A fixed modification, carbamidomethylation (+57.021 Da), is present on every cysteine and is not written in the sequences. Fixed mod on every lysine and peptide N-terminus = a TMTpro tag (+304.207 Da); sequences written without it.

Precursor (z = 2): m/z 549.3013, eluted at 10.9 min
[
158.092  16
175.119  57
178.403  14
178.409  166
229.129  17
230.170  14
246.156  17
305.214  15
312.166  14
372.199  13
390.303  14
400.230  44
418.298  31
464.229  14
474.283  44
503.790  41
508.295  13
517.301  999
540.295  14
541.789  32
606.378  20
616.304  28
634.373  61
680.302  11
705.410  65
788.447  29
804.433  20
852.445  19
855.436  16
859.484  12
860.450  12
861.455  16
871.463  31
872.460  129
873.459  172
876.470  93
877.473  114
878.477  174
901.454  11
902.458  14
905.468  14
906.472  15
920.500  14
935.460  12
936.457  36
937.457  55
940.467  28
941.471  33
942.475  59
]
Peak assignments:
y1-NH3	158.092
y1	175.119
y2-NH3	229.129
y2	246.156
cleaved tag	305.214
a1	390.303
y4-CH4SO	400.230
b1	418.298
y4	464.229
prec-CH4SO++	517.301
prec-H2O++	540.295
a3	606.378
y6-CH4SO	616.304
b3	634.373
y6	680.302
b4	705.410
b5-CH4SO	788.447
b5	852.445
b6-CH4SO	859.484
b6-H2O	905.468
b6-H2O isotope	906.472
Call: LSEAM(+15.99)AR (90%)
Modifications: oxidation on M5
Chemical formula: C39[13C]7H81N11[15N]2O15S
Calculated monoisotopic mass: 1096.5871 Da
Error: +0.8 ppm
Matched intensity: 52%
Bond coverage: 5 of 6
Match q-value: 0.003
Protein: DNA replication licensing factor MCM6 (MCM6, Q14566)
Position in protein: 627-633
Taxon: Homo sapiens
Observed mass: 1096.588 Da
Order not shown by the fragments: S2-E3

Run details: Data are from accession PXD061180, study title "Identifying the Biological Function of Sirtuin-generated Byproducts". The analysed material came from Homo sapiens. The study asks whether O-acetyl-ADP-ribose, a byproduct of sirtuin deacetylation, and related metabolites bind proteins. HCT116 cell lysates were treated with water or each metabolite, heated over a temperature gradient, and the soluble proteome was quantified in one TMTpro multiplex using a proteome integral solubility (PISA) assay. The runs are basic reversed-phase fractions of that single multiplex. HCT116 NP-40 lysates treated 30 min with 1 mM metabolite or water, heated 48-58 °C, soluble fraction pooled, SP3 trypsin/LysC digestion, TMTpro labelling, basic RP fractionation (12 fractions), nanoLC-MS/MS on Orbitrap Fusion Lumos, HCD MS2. Experimental condition: strain: HCT116; material: cell lysate; extract: soluble fraction after 48-58 °C heat gradient; multiplexed treatments: water control, O-acetyl-ADP-ribose, ADP-ribose, nicotinamide, NAD, AMP (1 mM each). Proteolysis was carried out with trypsin. Instrument = Orbitrap Fusion Lumos; fragmentation = HCD.